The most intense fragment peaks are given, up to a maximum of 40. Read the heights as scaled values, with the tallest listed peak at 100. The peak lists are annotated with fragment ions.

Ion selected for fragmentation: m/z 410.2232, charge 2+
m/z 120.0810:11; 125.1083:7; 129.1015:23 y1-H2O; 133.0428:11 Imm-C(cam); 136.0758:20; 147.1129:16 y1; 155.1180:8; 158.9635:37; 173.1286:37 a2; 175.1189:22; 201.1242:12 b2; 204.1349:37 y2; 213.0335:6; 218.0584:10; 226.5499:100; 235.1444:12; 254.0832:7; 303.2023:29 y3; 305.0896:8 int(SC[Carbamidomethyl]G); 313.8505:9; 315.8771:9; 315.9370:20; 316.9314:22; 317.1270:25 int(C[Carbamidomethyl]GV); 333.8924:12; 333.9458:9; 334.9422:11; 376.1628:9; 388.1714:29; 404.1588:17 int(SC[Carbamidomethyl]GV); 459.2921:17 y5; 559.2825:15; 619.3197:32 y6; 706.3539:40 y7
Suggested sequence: LSC[Carbamidomethyl]GVVGK
Chance of being right: 99%
Elemental formula: C34H62N10O11S | Calculated mass: 818.4320 Da | Intensity explained: 44% | Cleavages seen: 6 of 7 | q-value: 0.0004 | Protein: Dihydrodipicolinate synthetase (FOMPIDRAFT_1059824, S8EDV2) | Residues: 176-183 | Measured neutral mass: 818.432 Da

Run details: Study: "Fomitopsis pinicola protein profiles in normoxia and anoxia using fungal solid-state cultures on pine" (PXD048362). Species sampled: Fomitopsis pinicola. The protein sample was treated with trypsin for digestion. The instrument was Orbitrap Exploris 480.